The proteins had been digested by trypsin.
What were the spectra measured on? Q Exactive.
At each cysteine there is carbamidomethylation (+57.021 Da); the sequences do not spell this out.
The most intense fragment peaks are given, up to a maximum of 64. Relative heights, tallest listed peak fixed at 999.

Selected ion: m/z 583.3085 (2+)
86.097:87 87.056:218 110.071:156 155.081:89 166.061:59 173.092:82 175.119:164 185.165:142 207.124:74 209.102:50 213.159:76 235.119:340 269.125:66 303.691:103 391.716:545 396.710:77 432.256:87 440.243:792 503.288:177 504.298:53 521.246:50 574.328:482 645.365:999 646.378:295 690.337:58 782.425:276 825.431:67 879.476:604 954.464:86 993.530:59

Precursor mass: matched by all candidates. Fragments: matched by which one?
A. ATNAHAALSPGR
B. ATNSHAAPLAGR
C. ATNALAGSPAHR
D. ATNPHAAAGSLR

ATNPHAAAGSLR, labeled D. b and y ions matched to peaks: 5 for A, 5 for B, 5 for C and 12 for D.

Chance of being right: 99%
Interpreted peaks: 86.10 = imm L/I; 87.06 = imm N; 110.07 = imm H; 155.08 = b2-H2O; 173.09 = b2; 175.12 = y1; 207.12 = internal PH-CO; 209.10 = internal HA; 235.12 = internal PH; 269.13 = b3-H2O; 391.72 = y8²⁺; 432.26 = y4; 440.24 = y9²⁺; 503.29 = y5; 521.25 = b5; 574.33 = y6; 645.37 = y7; 782.43 = y8; 879.48 = y9; 993.53 = y10